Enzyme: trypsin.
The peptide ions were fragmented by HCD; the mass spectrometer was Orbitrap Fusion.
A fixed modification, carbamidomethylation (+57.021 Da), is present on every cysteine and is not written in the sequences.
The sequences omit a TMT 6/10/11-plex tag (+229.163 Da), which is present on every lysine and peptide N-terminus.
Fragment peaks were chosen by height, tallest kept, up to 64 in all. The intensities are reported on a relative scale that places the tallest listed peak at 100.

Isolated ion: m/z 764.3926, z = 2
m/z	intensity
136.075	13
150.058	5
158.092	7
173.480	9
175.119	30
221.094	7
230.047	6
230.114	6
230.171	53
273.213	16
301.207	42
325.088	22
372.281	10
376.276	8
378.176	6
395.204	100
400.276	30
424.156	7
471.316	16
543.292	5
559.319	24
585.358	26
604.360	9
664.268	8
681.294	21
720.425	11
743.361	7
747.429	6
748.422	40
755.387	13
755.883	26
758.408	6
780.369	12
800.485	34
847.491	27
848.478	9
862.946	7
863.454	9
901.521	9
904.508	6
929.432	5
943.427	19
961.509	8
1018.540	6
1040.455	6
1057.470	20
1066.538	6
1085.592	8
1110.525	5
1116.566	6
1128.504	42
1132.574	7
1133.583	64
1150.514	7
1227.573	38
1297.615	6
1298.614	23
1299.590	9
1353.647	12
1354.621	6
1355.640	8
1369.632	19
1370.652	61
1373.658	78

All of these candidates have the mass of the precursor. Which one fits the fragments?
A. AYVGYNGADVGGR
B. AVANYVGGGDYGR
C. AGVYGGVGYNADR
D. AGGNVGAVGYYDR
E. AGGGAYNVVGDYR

B

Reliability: 99%
Explained peaks: 395.204 = y3; 1133.583 = b10; 230.171 = tag ion; 301.207 = b1; 1128.504 = y11; 748.422 = b5; 1227.573 = y12; 400.276 = b2; 175.119 = y1; 847.491 = b6; 585.358 = b4; 755.883 = precursor-NH3^2+; 681.294 = y7; 1057.470 = y10; 943.427 = y9; 273.213 = a1; 471.316 = b3; 136.075 = Y immonium; 755.387 = precursor-H2O^2+; 1353.647 = b12; 780.369 = y8; 720.425 = a5; 372.281 = a2; 664.268 = y7-NH3; 158.092 = y1-NH3; 221.094 = int YG; 904.508 = b7; 1018.540 = b9; 1116.566 = b10-NH3; 378.176 = y3-NH3; 1040.455 = y10-NH3